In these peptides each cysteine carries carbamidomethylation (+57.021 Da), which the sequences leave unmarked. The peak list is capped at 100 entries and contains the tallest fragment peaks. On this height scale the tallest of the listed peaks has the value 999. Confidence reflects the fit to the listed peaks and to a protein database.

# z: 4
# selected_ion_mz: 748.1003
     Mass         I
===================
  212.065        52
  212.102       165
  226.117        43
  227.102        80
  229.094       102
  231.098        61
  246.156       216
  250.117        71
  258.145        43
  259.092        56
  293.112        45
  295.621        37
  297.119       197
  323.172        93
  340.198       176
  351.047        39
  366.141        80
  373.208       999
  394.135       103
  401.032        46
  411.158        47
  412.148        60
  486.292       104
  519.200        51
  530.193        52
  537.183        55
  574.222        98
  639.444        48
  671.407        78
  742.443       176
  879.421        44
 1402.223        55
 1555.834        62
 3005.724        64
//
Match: EANNYEEDPNKPTSWTENQAGKIPEK
Confidence: 60%
Could also be: anything else - 40%
Measured neutral mass: 2988.372 Da
Marked peaks:
212.102	internal PN
227.102	internal PE
229.094	internal NN
231.098	internal TE
258.145	y2-18
259.092	internal EE
293.112	internal YE
297.119	b3-18
340.198	internal PNK
373.208	y3
411.158	b4-18
412.148	b4-17
486.292	y4
537.183	internal YEED
574.222	b5-18
671.407	y6
742.443	y7

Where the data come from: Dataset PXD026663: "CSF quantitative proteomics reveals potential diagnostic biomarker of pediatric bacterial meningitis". Sample: Homo sapiens. Sample details: material: cerebrospinal fluid. Peptides were produced with trypsin as the protease. Spectra from Q Exactive. Fragment m/z values are singly charged equivalents where a charge could be assigned, and as recorded otherwise.